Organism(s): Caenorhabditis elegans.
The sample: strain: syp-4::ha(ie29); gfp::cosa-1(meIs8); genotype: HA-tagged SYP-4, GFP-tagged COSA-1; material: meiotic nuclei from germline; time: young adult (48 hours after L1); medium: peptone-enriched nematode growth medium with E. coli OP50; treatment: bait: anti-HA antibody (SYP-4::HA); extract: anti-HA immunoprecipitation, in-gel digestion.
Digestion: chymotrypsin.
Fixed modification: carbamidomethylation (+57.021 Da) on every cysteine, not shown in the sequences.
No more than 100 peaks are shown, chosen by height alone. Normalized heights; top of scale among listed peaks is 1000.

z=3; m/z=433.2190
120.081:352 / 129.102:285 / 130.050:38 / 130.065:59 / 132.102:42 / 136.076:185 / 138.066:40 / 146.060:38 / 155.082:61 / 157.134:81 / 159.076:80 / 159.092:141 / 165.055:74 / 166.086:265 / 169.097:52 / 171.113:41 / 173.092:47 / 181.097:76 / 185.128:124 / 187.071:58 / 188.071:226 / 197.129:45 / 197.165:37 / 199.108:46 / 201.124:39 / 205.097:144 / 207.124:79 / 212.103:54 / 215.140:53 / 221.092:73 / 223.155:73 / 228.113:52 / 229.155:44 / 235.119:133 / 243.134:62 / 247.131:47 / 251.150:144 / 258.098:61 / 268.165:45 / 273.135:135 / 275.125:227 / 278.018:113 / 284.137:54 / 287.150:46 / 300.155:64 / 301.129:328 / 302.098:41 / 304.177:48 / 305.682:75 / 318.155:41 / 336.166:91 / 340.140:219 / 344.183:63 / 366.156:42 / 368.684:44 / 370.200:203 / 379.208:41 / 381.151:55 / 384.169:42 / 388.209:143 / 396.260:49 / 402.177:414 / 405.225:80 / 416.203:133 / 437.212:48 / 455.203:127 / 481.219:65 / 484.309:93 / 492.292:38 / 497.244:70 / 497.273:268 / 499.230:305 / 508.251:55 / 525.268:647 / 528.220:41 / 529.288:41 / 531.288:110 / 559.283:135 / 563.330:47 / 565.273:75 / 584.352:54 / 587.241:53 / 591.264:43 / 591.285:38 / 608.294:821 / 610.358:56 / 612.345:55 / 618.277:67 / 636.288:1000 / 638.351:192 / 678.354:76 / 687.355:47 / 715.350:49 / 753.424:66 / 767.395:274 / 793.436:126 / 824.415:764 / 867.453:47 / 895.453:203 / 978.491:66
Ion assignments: 205.10 y1 +W, 275.13 b2 +HH, 138.07 b2++, 388.21 b3 +L, 525.27 b4 +H, 638.35 b5 +L, 767.40 b6 +E, 824.42 b7 +G, 895.45 b8 +A, 284.14 y2-H2O, 370.20 b3-H2O, 978.49 b9-H2O, 247.13 a2, 497.27 a4, 610.36 a5, 867.45 a8, 300.16 internal LEG, 437.21 internal HLEG, 159.09 W immonium
Sequence: HHLHLEGATPW
Conf.: 99%
Other possibilities: none in contention
Modifications: none
Chemical formula: C60H84N18O15
Precursor error: -0.9 ppm
Backbone bonds with an ion: 8 of 10
Source protein: Acetyl-CoA hydrolase (acer-1, Q18599)
Position in protein: 87-97
Taxon: Caenorhabditis elegans
Observed mass: 1296.635 Da